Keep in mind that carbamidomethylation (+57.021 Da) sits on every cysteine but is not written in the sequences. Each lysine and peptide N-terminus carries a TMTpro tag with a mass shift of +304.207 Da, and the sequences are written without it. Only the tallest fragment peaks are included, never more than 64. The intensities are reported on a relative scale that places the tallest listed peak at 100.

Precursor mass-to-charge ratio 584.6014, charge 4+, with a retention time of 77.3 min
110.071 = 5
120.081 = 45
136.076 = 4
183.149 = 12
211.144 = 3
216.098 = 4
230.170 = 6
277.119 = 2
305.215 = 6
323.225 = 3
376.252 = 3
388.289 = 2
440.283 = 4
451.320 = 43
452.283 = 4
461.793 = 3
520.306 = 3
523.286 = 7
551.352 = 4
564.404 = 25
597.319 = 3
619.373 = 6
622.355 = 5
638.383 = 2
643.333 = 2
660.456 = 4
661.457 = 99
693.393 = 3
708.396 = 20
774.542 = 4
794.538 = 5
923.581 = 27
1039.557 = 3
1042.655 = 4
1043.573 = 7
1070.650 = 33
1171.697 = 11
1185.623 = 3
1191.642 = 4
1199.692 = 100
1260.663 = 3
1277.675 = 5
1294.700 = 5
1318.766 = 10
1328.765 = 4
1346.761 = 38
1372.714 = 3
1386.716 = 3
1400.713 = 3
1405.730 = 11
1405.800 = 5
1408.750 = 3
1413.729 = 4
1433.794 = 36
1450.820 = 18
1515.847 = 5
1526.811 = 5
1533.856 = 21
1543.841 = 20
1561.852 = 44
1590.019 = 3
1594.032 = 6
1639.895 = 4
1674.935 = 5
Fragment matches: y1 = 451.320, y2 = 564.404, y3 = 661.457, y4 = 774.542, b2 = 794.538, b3 = 923.581, b4 = 1070.650, b5 = 1199.692, b6 = 1346.761, b7 = 1433.794, b8 = 1561.852, b9 = 1674.935, b7-H2O^2 = 708.396, b8-H2O = 1543.841, a4 = 1042.655, a5 = 1171.697, a6 = 1318.766, a7 = 1405.800, a8 = 1533.856, int LP-CO = 183.149, int LP = 211.144, int SQ = 216.098, int EF = 277.119, int QLPL = 452.283, imm F = 120.081, tag ion = 305.215
Proposed peptide: GKEFEFSQLPLK
Match confidence: 0.99
Modifications: only the fixed ones
Theoretical neutral mass: 2334.3769 Da
Precursor mass error: -0.2 ppm
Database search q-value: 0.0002
Order not fixed by the main ion series: G1-K2

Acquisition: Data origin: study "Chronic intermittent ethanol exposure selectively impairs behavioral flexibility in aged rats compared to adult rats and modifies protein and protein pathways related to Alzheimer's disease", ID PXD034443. The material is from Rattus norvegicus. Young adult (8 weeks) and aged (70 weeks) rats received ethanol or water by gavage every other day ten times, then were tested for spatial memory and behavioral flexibility. Hippocampal proteomes and phosphoproteomes were compared between ethanol- and water-treated rats within each age group using TMTpro multiplexing, with one plex per age group fractionated into many runs. Conditions of this sample: material: hippocampus; time: young adult (8 weeks old at start); tmt mix: ethanol gavage and water gavage rats; fraction: 11. Cleaved with trypsin. The instrument in this experiment was Q Exactive HF.